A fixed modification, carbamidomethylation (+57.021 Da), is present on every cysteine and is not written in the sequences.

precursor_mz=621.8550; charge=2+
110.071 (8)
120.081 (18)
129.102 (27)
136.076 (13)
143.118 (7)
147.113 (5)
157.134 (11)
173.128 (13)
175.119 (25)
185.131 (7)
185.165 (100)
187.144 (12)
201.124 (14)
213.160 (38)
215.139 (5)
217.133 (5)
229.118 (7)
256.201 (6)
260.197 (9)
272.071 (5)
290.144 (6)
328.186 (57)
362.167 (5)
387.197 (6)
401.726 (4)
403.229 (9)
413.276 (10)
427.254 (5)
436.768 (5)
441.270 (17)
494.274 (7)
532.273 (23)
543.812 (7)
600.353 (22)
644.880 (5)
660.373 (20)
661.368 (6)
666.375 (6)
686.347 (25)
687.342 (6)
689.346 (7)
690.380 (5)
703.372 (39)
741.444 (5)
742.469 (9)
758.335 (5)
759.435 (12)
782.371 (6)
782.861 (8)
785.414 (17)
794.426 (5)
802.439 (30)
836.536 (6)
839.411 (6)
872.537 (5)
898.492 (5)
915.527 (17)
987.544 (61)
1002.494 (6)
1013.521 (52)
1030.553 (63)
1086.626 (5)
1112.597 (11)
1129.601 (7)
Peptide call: IVDLVK(carb)ELDR
Conf.: 0.90
Runners-up: -
PTMs: carbamylation on K6 | Chemical formula: C54H95N15O18 | Calculated monoisotopic mass: 1241.6980 Da | Intensity explained: 59% | Bond coverage: 8 of 9 | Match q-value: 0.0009 | Observed mass: 1241.695 Da | Residues whose order the peaks leave open: I1-V2
Labelled peaks: [(175.119, "y1"), (290.144, "y2"), (403.229, "y3"), (532.273, "y4"), (703.372, "y5"), (802.439, "y6"), (401.726, "y6++"), (915.527, "y7"), (1030.553, "y8"), (213.160, "b2"), (328.186, "b3"), (441.270, "b4"), (686.347, "y5-NH3"), (785.414, "y6-NH3"), (898.492, "y7-NH3"), (1013.521, "y8-NH3"), (1112.597, "y9-NH3"), (185.165, "a2"), (413.276, "a4"), (201.124, "internal-DL-CO"), (229.118, "internal-DL"), (427.254, "internal-VDLV")]

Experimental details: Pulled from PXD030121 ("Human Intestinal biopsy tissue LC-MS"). The sample was obtained from Homo sapiens. Conditions of this sample: material: colon biopsy tissue; clinical group: severe ulcerative colitis; treatment: none (no infliximab history). Proteins were subjected to digestion with trypsin. The peptide ions were fragmented by HCD; the mass spectrometer was Orbitrap Exploris 480.